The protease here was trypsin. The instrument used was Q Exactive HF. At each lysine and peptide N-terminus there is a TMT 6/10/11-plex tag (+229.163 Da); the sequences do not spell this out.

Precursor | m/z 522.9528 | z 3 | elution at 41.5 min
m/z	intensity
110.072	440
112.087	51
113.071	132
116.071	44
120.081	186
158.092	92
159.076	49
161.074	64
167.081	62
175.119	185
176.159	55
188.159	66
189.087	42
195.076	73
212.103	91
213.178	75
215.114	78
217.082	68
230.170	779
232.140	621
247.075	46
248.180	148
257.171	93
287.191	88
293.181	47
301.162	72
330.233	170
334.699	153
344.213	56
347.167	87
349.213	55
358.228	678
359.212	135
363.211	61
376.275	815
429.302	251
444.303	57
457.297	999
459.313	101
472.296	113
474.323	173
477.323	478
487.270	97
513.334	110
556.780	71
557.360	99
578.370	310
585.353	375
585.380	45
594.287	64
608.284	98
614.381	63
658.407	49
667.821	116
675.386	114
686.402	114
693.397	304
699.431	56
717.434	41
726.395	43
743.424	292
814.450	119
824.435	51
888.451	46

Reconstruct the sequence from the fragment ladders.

The precursor sits at m/z 522.9528 with charge 3+, so the neutral mass is 1565.837 Da.

y ions read from the C-terminal end; the starting point is water plus a proton (19.018):
y1 376.275: +357.257 = K(+229.16)
y2 477.323: +101.048 = T
y3 578.370: +101.047 = T
y4 693.397: +115.027 = D
y5 824.435: +131.038 = M
Final y -> MH+: 742.41 = a stretch that the mass alone does not identify

Reading from the N-terminal end, the b series starts at a proton (1.007):
b1 287.191: +286.184 = G with the terminal +229.16
b2 358.228: +71.037 = A
b3 457.297: +99.069 = V
b4 585.353: +128.056 = Q
b5 686.402: +101.049 = T
b6 743.424: +57.022 = G

Match: GAVQTGMDTTK, calculated mass 1565.849 Da.

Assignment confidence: 0.99
Fragment ions: {"internal-TG": 159.076, "internal-DT-CO": 189.087, "internal-DT": 217.082, "whole tag": 230.170, "internal-MD": 247.075, "b1": 287.191, "a2": 330.233, "b2": 358.228, "y1": 376.275, "a3": 429.302, "b3": 457.297, "y2-H2O": 459.313, "y2": 477.323, "a4": 557.360, "y3": 578.370, "b4": 585.353, "a5": 658.407, "y4-H2O": 675.386, "b5": 686.402, "y4": 693.397, "b6-NH3": 726.395, "b6": 743.424, "y5": 824.435}